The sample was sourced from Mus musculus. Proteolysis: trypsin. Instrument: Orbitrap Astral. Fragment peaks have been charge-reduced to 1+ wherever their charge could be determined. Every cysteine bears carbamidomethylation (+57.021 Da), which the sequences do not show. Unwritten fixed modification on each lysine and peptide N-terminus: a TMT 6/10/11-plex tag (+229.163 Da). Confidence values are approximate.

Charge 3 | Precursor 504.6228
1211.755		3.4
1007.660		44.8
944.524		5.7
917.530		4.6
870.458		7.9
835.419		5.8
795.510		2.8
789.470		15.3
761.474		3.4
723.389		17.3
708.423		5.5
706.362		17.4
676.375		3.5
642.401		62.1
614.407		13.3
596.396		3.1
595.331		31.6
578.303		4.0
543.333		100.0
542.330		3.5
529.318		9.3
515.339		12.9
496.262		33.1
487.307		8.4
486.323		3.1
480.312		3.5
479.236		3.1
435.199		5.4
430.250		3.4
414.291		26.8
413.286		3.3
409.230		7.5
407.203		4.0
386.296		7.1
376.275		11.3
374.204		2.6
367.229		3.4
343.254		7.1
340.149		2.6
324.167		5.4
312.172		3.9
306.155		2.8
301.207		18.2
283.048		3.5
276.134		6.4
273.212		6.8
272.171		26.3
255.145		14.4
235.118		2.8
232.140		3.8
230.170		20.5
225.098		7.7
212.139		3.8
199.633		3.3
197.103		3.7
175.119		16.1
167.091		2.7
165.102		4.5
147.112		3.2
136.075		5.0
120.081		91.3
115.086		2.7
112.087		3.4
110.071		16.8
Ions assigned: 175.119 is y1, 272.171 is y2, 409.230 is y3, 496.262 is y4, 595.331 is y5, 723.389 is y6, 870.458 is y7, 301.207 is b1, 414.291 is b2, 543.333 is b3, 642.401 is b4, 789.470 is b5, 917.530 is b6, 255.145 is y2-NH3, 479.236 is y4-NH3, 578.303 is y5-NH3, 706.362 is y6-NH3, 273.212 is a1, 386.296 is a2, 515.339 is a3, 614.407 is a4, 761.474 is a5, 197.103 is int. SH-CO, 225.098 is int. SH, 235.118 is int. HP, 276.134 is int. FQ, 306.155 is int. VSH-H2O, 324.167 is int. VSH, 110.071 is Imm-H, 112.087 is Imm-R-NH3, 120.081 is Imm-F, 230.170 is intact tag
Peptide call: ALEVFQVSHPR 99%
Molecular formula: C66[13C]4H111N18[15N]O18
Share of listed intensity explained: 77%
Bonds covered: 10 of 10
Organism: Mus musculus